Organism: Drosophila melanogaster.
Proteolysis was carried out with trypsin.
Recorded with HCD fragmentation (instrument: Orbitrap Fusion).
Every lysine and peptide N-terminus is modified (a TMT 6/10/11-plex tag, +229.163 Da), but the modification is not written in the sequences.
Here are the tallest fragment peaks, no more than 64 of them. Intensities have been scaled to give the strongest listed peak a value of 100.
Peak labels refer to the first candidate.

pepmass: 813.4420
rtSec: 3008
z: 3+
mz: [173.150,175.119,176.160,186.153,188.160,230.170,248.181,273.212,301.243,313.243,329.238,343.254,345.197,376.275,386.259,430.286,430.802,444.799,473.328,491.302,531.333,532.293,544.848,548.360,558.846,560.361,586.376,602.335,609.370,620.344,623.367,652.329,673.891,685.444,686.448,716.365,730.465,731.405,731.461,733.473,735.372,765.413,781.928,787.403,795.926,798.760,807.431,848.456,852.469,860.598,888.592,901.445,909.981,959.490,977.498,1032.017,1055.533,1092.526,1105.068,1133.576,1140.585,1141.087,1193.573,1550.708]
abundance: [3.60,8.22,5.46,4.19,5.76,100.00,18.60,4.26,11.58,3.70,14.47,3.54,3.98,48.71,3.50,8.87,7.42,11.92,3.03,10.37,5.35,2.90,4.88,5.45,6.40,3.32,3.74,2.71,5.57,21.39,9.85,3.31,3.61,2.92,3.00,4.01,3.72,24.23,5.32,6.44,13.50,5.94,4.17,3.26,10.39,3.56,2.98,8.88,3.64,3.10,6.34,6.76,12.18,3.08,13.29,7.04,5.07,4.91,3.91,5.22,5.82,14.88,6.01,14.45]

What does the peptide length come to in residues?
It has 15 residues.

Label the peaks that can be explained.
whole tag 230.17; a1 301.24; b1 329.24; y1 376.28; b2 430.29; b4 2+ 444.80; y2 491.30; b3 531.33; b6 2+ 558.85; internal TTK 560.36; y3-H2O 602.34; y3 620.34; b7 2+ 623.37; b8 2+ 673.89; b9 2+ 731.41; y4 735.37; b10 2+ 795.93; precursor-H2O 3+ 807.43; y5 848.46; b11 2+ 852.47; a4 860.60; b4 888.59; b12 2+ 909.98; y6-H2O 959.49; y6 977.50; b14 2+ 1032.02; y14 2+ 1055.53; y7 1092.53; y8 1193.57; y11 1550.71

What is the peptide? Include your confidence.
VTTKPMETDELDEDK
Probability: 0.90

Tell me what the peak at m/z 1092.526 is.
m/z 1092.526 is labelled y7, which refers to the last 7 residues (DELDEDK), charge 1+.

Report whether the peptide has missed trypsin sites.
None present.

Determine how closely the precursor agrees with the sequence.
Since the calculated m/z is 813.4362, the error works out to +7.2 ppm.